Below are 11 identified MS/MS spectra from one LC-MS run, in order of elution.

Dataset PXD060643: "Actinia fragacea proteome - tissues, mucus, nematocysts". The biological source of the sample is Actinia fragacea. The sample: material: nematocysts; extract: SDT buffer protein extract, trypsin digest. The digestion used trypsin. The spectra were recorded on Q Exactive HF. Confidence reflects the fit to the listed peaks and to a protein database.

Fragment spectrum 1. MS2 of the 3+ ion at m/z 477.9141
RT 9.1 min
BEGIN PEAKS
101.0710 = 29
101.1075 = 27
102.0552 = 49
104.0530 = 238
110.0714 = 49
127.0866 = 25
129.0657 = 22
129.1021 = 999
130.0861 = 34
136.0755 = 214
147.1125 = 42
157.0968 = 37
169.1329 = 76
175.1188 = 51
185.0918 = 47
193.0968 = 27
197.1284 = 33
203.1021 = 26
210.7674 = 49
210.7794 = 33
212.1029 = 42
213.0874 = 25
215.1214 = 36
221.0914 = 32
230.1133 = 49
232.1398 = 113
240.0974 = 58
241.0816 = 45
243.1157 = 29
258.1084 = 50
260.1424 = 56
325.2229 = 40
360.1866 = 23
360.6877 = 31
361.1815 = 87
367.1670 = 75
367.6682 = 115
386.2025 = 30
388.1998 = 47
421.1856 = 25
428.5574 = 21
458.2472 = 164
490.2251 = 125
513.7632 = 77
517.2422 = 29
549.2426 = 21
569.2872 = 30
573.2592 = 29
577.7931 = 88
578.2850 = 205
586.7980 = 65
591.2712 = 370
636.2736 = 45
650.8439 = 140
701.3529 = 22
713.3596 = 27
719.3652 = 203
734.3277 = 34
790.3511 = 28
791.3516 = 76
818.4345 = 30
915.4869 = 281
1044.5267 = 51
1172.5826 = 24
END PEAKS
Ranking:
#1 MKQEPVKTEEGR, probability 0.99
Error: +1.2 ppm
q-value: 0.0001
Peaks accounted for: immonium Q 101.0710, immonium K 101.1075, immonium E 102.0552, immonium M 104.0530, int PV-CO 169.1329, y1 175.1188, int PV 197.1284, int QE-CO 230.1133, y2 232.1398, int QE-H2O 240.0974, b2-NH3 243.1157, int QE 258.1084, b2 260.1424, int PVK 325.2229, y6 2+ 360.1866, y3 361.1815, int KQE 386.2025, b3 388.1998, y8 2+ 458.2472, y4 490.2251, y9-H2O 2+ 513.7632, b4 517.2422, y5-H2O 573.2592, y10-H2O 2+ 577.7931, y10-NH3 2+ 578.2850, y10 2+ 586.7980, y5 591.2712, y11 2+ 650.8439, y6-H2O 701.3529, b6 713.3596, y6 719.3652, y7 818.4345, y8 915.4869, y9 1044.5267, y10 1172.5826

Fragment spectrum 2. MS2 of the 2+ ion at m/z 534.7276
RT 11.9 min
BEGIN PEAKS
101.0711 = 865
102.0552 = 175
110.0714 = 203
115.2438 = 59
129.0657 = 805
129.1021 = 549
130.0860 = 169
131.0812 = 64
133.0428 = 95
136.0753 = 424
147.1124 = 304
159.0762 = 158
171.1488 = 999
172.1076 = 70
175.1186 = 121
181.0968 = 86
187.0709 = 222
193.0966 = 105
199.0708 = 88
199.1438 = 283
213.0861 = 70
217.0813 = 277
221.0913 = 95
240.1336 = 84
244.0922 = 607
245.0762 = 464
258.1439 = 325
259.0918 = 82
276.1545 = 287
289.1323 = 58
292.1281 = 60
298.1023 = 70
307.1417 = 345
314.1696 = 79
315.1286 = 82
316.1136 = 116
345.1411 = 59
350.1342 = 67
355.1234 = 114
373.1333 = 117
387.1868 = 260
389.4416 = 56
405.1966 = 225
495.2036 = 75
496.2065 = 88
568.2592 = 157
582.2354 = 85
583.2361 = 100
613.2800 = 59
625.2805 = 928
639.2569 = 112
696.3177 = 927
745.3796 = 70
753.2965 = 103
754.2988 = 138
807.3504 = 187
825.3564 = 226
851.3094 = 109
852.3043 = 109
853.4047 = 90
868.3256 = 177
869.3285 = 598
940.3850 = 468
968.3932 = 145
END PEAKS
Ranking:
#1 GADEAGYEEK, probability 0.99
Error: -0.1 ppm
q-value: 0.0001
Peaks accounted for: a2 101.0711, immonium E 102.0552, b2 129.0657, y1-H2O 129.1021, y1-NH3 130.0860, immonium Y 136.0753, y1 147.1124, int AD-CO 159.0762, int AD 187.0709, int GY-CO 193.0966, int DE-CO 217.0813, int GY 221.0913, b3 244.0922, int DE 245.0762, y2-H2O 258.1439, int EE 259.0918, y2 276.1545, int AGY 292.1281, int ADE-H2O 298.1023, int ADE 316.1136, a4 345.1411, int GYE 350.1342, b4-H2O 355.1234, b4 373.1333, y3-H2O 387.1868, y3 405.1966, y4 568.2592, y5 625.2805, y6 696.3177, y7-H2O 807.3504, y7 825.3564, y8 940.3850

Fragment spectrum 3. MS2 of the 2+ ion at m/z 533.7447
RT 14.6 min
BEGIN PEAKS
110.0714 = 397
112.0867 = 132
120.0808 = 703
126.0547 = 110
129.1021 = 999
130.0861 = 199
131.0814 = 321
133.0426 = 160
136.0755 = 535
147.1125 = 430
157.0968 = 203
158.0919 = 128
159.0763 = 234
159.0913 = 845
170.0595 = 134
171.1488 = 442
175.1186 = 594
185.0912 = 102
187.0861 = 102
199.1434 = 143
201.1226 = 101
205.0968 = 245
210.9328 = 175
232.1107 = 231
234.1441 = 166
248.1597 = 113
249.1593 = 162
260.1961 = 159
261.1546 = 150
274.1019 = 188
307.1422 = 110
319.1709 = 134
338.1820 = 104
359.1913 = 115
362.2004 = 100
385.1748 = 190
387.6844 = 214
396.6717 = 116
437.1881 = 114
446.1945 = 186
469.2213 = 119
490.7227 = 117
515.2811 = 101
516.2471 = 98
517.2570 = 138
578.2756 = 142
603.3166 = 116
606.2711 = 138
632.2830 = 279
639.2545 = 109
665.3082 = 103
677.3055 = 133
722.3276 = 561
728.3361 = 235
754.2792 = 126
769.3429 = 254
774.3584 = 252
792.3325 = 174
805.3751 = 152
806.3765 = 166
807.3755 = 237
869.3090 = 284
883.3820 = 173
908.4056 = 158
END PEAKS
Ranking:
#1 SAWGSSESGAK, probability 0.99
Error: +2.0 ppm
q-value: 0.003
Peaks accounted for: y1-H2O 129.1021, y1-NH3 130.0861, a2 131.0814, y1 147.1125, b2 159.0763, immonium W 159.0913, y2-NH3 201.1226, int ESG 274.1019, y4 362.2004, y9-NH3 2+ 446.1945, y6 578.2756, y7 665.3082, y8 722.3276, y9 908.4056

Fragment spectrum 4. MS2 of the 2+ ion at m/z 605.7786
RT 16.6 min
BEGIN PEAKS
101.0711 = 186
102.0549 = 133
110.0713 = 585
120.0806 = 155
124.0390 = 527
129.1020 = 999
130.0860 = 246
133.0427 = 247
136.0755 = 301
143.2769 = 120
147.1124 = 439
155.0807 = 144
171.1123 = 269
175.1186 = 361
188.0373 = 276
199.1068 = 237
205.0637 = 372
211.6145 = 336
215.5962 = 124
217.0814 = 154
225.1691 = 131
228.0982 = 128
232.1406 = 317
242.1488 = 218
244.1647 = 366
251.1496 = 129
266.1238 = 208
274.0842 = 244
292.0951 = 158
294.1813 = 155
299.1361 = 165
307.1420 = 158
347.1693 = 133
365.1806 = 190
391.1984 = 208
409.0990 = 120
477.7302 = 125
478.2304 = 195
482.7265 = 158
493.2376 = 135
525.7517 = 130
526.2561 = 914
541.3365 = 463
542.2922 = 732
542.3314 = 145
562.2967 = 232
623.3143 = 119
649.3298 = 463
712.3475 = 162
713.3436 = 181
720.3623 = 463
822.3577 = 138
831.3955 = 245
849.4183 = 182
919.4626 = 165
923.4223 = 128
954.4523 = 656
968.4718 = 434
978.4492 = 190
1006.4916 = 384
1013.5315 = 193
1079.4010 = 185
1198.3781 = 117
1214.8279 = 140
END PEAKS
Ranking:
#1 GM(ox)SAQASGPNFK, probability 0.99
Error: -1.8 ppm
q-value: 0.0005
Peaks accounted for: immonium Q 101.0711, immonium F 120.0806, y1-H2O 129.1020, y1-NH3 130.0860, y1 147.1124, b2 205.0637, b3-CH4SO 228.0982, b3-H2O 274.0842, b3 292.0951, y2 294.1813, b4-CH4SO 299.1361, y3-NH3 391.1984, y5 562.2967, y6 649.3298, y7 720.3623, y8-NH3 831.3955, y9 919.4626, y10 1006.4916

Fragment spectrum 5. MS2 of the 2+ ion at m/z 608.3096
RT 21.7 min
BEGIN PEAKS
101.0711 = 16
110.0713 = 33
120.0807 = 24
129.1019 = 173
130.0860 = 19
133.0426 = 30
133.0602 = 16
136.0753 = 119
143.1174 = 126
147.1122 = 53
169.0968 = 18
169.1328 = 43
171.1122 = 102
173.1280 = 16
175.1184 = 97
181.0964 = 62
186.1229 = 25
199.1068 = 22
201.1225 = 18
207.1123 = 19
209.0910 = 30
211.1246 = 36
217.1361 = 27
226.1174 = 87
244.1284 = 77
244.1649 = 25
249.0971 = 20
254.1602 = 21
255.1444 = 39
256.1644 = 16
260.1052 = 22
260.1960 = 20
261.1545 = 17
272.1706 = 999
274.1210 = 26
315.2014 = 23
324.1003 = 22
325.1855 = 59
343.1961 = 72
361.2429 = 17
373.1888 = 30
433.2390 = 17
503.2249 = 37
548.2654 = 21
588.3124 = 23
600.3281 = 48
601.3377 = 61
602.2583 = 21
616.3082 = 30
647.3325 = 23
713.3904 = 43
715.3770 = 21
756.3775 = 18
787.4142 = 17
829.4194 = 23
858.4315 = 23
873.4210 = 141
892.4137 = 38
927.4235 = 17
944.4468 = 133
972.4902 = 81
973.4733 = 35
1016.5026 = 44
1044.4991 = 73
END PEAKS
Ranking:
#1 DKVC(cam)IVNDPR, probability 0.99
Error: -2.6 ppm
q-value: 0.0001
Peaks accounted for: immonium C(cam) 133.0426, y1 175.1184, b2-H2O 226.1174, b2 244.1284, y2-H2O 254.1602, y2-NH3 255.1444, int VC(cam) 260.1052, y2 272.1706, int C(cam)I 274.1210, a3 315.2014, b3-H2O 325.1855, b3 343.1961, int VC(cam)I 373.1888, b4 503.2249, a5 588.3124, b5 616.3082, y6 713.3904, b6 715.3770, b7 829.4194, y7 873.4210, b8-NH3 927.4235, b8 944.4468, y8 972.4902

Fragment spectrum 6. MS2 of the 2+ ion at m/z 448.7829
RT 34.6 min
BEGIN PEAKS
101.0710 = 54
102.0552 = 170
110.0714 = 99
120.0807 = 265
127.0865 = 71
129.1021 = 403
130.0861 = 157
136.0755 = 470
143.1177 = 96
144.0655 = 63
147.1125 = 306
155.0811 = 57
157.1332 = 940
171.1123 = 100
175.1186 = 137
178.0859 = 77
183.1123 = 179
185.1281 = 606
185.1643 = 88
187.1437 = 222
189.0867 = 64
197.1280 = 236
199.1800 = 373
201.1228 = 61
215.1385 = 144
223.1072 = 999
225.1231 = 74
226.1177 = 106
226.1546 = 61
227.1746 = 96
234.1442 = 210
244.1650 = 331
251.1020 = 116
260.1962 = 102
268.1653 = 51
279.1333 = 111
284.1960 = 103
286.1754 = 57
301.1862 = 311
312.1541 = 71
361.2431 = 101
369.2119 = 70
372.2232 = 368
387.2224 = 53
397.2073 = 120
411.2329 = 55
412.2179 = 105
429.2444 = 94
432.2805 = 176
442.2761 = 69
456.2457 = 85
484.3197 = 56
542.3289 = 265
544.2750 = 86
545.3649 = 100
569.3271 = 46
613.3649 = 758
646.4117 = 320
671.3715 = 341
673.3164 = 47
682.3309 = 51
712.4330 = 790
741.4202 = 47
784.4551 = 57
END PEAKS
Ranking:
#1 ALVALQGPK, probability 0.99
Error: +2.4 ppm
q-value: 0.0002
Peaks accounted for: immonium Q 101.0710, y1-H2O 129.1021, y1-NH3 130.0861, y1 147.1125, a2 157.1332, b2 185.1281, y2-H2O 226.1546, y2 244.1650, b3 284.1960, y3 301.1862, y4-H2O 411.2329, y4-NH3 412.2179, y4 429.2444, y5 542.3289, y6 613.3649, y7 712.4330

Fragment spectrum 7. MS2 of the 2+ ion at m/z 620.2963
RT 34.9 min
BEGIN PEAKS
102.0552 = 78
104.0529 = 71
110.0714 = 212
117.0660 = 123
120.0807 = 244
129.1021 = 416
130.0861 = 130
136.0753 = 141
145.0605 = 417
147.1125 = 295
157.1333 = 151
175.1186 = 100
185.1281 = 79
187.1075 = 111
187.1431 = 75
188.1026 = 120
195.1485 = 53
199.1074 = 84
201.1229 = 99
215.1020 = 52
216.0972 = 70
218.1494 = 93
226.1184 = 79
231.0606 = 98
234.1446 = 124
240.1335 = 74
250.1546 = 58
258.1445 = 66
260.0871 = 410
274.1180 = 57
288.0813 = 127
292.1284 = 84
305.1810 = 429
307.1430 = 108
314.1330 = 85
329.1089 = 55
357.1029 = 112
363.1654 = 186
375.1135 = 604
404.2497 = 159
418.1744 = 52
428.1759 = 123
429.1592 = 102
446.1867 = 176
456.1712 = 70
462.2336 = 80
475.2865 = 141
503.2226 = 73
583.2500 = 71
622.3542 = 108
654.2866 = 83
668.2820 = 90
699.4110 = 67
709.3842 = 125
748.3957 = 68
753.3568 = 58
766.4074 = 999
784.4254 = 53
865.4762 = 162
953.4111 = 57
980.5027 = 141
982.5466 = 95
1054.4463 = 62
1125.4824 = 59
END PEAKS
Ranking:
#1 SGDDVGSFAVSAK, probability 0.99
Error: +0.1 ppm
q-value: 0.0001
Peaks accounted for: a2 117.0660, immonium F 120.0807, y1-H2O 129.1021, y1-NH3 130.0861, b2 145.0605, y1 147.1125, int VS 187.1075, y2-NH3 201.1229, int DV 215.1020, y2 218.1494, int DD 231.0606, int AVS-H2O 240.1335, int AVS 258.1445, b3 260.0871, int GSF-H2O 274.1180, int GDD 288.0813, int GSF 292.1284, y3 305.1810, b4-H2O 357.1029, int GSFA 363.1654, b4 375.1135, y4 404.2497, b5-H2O 456.1712, y5 475.2865, y6 622.3542, y7 709.3842, y8-H2O 748.3957, y8 766.4074, y9 865.4762, y10 980.5027

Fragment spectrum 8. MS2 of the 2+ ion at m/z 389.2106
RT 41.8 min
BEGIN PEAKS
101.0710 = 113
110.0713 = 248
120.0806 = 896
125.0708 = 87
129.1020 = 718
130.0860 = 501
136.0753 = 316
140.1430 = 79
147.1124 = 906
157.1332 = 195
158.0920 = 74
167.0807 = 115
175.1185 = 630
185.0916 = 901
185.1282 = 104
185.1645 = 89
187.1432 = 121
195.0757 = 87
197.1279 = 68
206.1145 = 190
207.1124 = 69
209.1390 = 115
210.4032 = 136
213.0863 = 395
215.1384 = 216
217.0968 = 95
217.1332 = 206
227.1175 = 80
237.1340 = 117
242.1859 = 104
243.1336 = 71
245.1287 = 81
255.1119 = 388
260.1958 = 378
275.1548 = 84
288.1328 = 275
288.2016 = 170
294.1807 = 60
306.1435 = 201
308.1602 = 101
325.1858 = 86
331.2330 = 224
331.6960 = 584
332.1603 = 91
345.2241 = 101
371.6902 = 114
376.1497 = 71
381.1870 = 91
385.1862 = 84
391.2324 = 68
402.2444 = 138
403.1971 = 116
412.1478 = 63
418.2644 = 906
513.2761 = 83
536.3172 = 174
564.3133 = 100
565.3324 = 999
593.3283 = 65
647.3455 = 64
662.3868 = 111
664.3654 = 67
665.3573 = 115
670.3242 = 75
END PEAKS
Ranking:
#1 DPFSALK, probability 0.99
Error: -0.3 ppm
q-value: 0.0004
Peaks accounted for: immonium F 120.0806, y1-H2O 129.1020, y1-NH3 130.0860, y1 147.1124, int AL-CO 157.1332, a2 185.0916, int AL 185.1282, b2-H2O 195.0757, b2 213.0863, int PF-CO 217.1332, y2-H2O 242.1859, int PF 245.1287, y2 260.1958, int FSA-H2O 288.1328, int FSA 306.1435, y3 331.2330, y6 2+ 331.6960, a3 332.1603, int PFSA 403.1971, y4 418.2644, y5 565.3324, y6 662.3868

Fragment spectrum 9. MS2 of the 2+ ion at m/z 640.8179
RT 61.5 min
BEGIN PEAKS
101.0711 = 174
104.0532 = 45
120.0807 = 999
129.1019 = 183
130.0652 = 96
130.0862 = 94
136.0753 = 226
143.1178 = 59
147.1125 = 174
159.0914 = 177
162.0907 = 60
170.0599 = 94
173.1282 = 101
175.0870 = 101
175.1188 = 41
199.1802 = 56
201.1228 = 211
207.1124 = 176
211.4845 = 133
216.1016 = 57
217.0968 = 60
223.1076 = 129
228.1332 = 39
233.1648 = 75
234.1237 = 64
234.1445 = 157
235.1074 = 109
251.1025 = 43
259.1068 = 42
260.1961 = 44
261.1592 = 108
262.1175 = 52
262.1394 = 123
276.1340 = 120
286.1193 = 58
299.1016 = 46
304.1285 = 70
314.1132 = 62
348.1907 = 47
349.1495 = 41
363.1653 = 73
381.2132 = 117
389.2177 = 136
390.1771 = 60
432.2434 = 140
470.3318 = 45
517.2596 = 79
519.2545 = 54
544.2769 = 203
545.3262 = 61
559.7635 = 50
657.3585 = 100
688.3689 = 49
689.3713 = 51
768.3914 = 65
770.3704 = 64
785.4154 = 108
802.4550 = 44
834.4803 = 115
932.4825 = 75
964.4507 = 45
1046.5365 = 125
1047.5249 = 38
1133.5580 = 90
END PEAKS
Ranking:
#1 FSNFQIYFSK, probability 0.99
Error: -1.9 ppm
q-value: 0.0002
Peaks accounted for: immonium Q 101.0711, immonium F 120.0807, y1-H2O 129.1019, y1-NH3 130.0862, immonium Y 136.0753, y1 147.1125, a2 207.1124, b2-H2O 217.0968, int NF-CO 234.1237, y2 234.1445, b2 235.1074, int NF 262.1175, int FQ 276.1340, b3 349.1495, y3 381.2132, int FQI 389.2177, int NFQ 390.1771, y4 544.2769, y5 657.3585, y6-NH3 768.3914, y6 785.4154, y7 932.4825, y8 1046.5365, y9 1133.5580

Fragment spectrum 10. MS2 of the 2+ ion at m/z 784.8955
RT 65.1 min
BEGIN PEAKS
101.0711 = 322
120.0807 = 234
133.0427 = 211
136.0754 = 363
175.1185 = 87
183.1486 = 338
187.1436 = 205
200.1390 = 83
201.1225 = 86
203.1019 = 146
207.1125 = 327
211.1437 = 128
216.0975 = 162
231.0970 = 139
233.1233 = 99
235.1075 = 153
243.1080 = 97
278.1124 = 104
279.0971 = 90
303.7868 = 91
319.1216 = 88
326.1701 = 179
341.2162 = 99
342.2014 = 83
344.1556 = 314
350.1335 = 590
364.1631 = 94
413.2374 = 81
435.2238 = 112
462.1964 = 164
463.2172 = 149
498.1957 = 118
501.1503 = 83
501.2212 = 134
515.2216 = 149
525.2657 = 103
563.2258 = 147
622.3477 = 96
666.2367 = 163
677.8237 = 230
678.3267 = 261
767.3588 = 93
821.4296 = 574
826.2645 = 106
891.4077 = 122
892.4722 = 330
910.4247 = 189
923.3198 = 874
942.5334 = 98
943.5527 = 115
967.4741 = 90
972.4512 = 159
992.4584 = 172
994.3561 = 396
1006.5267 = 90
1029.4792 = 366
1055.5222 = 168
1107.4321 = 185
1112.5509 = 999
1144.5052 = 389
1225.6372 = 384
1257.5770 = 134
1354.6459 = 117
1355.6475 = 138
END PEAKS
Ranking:
#1 TNQIGYAPSIWYR, probability 0.99
Error: -1.2 ppm
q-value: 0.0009
Peaks accounted for: immonium Q 101.0711, immonium Y 136.0754, y1 175.1185, b2 216.0975, b3 344.1556, y6 821.4296, y7 892.4722, y8 1055.5222, y9 1112.5509, y10 1225.6372
Probably mixed in: TEC(cam)WGSPNGQEITYNLHGC(cam)K [z=3] - b2 231.0970, y3 364.1631, y4 501.2212, y7 891.4077, y8 992.4584

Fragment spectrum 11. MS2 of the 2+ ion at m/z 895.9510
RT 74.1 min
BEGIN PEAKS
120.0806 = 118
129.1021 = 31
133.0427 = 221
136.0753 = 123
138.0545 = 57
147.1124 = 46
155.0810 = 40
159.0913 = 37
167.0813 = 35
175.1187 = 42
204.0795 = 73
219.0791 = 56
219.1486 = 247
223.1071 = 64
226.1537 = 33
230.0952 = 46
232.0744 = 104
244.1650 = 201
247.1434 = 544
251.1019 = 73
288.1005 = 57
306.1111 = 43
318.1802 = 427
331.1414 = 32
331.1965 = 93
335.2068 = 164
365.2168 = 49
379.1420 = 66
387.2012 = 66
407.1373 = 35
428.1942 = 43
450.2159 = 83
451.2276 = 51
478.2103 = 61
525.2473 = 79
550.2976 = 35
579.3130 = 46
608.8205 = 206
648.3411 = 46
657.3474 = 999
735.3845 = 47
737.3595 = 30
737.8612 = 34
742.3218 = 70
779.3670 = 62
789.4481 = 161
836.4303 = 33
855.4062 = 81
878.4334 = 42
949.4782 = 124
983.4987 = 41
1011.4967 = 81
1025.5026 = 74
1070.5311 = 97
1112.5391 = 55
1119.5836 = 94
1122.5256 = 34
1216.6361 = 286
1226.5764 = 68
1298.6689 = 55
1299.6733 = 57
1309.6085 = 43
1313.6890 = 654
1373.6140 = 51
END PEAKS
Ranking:
#1 VFAC(cam)PPGIC(cam)PITFSPK, probability 0.99
Error: -1.2 ppm
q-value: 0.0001
Peaks accounted for: immonium F 120.0806, y1-H2O 129.1021, immonium C(cam) 133.0427, y1 147.1124, int PG 155.0810, int AC(cam)-CO 204.0795, a2 219.1486, y2-H2O 226.1537, int AC(cam) 232.0744, y2 244.1650, b2 247.1434, b3 318.1802, int GIC(cam) 331.1414, y3 331.1965, int PPGI 365.2168, int FAC(cam) 379.1420, int PGIC(cam) 428.1942, a4 450.2159, b4 478.2103, int PPGIC(cam) 525.2473, y5 579.3130, y11 2+ 608.8205, y12-H2O 2+ 648.3411, y12 2+ 657.3474, y13 2+ 737.3595, y13 2+ isotope 737.8612, y7 789.4481, y8 949.4782, y10 1119.5836, y11 1216.6361, y12 1313.6890